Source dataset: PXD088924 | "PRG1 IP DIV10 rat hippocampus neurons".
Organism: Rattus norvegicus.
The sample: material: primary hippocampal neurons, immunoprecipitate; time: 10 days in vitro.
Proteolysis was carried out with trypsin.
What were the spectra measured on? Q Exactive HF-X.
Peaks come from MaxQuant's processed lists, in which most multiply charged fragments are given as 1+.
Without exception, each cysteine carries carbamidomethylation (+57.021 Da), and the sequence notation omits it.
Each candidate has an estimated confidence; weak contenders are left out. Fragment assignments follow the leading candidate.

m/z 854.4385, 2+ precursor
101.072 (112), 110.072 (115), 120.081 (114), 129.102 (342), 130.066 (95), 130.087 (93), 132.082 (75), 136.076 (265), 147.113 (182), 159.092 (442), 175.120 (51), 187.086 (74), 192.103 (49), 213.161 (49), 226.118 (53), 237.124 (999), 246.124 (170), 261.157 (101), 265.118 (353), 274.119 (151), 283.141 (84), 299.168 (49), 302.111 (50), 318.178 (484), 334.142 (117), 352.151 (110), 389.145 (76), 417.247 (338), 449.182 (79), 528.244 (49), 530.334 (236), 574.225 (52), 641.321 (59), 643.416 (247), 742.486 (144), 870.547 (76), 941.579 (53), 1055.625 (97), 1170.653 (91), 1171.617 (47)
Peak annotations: y_1+ +K at 147.113 | y_2+ +N at 261.157 | y_3+ +G at 318.178 | y_4+ +V at 417.247 | y_5+ +L at 530.334 | y_6+ +L at 643.416 | y_7+ +V at 742.486 | y_8+ +Q at 870.547 | y_9+ +A at 941.579 | y_10+ +N at 1055.625 | y_11+ +D at 1170.653 | b_2+ +TY at 265.118 | b_3+ +S at 352.151 | y_1-H2O+ at 129.102 | y_1-NH3+ at 130.087 | b_3-H2O+ at 334.142 | a_2+ at 237.124 | int(VL) at 213.161 | int(SW-CO) at 246.124 | int(SW) at 274.119 | int(SWD) at 389.145 | imm Q at 101.072 | imm Y at 136.076 | imm W at 159.092
Shortlist:
1. TYSWDNAQVLLVGNK (0.80)
2. TYSWDNAQVILVGNK (0.15)
Measured neutral mass: 1706.862 Da